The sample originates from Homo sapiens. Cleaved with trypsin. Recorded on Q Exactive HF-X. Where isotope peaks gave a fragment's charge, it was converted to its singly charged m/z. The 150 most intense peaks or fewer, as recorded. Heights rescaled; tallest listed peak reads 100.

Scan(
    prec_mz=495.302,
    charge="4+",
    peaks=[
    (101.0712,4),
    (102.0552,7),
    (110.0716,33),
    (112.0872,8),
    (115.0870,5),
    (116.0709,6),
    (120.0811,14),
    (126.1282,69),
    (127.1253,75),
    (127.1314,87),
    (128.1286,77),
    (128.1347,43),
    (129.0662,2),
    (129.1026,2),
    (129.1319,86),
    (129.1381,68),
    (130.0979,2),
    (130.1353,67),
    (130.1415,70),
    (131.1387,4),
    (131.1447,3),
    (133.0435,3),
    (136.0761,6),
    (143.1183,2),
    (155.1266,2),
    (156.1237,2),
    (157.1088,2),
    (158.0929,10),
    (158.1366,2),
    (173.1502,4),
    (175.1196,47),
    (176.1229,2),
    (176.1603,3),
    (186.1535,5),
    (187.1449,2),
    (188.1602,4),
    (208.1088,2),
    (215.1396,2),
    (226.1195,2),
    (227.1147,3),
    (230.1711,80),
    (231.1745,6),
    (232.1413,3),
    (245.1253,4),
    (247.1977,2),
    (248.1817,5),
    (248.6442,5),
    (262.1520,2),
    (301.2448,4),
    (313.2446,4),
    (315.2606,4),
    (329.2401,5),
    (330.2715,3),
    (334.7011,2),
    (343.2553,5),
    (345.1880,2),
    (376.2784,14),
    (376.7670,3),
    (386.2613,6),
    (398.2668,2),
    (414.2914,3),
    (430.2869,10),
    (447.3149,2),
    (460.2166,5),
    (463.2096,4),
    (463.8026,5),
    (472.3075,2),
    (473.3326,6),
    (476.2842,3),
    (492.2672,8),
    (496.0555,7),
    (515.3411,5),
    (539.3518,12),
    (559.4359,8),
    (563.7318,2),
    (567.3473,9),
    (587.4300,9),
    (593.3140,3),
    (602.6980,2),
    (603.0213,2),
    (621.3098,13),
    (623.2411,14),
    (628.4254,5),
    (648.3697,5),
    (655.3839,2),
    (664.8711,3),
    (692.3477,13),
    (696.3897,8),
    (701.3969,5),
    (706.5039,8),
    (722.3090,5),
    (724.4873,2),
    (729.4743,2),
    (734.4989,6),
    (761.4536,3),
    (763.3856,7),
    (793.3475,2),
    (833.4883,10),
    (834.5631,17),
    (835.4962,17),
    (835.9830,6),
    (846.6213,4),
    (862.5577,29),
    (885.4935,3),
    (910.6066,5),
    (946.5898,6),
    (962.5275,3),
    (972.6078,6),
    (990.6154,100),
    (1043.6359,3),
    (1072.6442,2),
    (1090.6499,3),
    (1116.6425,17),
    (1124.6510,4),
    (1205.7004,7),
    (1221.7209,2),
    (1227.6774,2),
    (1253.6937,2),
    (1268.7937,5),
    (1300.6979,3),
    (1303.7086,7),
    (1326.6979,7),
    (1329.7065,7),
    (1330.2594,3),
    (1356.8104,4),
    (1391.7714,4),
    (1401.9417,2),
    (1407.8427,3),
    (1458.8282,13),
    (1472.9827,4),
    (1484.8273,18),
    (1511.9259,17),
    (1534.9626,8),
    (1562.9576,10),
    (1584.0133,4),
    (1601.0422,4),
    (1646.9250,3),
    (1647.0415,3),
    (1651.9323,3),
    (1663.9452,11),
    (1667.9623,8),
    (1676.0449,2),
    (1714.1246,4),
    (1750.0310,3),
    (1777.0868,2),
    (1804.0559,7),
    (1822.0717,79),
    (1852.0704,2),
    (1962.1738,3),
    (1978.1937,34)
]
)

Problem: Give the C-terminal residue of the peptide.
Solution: Arginine (R).

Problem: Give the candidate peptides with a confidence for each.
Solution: [TMT6plex]-K[TMT6plex]FQPMNK[TMT6plex]IER (95%)

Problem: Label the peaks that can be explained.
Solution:
- y1, 175.1196
- y7, 1116.6425
- y9, 1391.7714
- y9++, 696.3897
- b1, 587.4300
- b2, 734.4989
- b3, 862.5577
- b5, 1090.6499
- y1-H2O, 157.1088
- y1-NH3, 158.0929
- y8-NH3, 1227.6774
- b5-H2O, 1072.6442
- a1, 559.4359
- a2, 706.5039
- a3, 834.5631
- p, 1978.1937
- immonium Q, 101.0712
- immonium E, 102.0552
- immonium R-NH3, 112.0872
- immonium F, 120.0811
- whole tag, 230.1711
- reporter, 126.1282
- reporter, 127.1253
- reporter, 127.1314
- reporter, 128.1286
- reporter, 128.1347
- reporter, 129.1319
- reporter, 129.1381
- reporter, 130.1353
- reporter, 130.1415
- reporter, 131.1387
- reporter, 131.1447
- y1 isotope, 176.1229
- whole tag isotope, 231.1745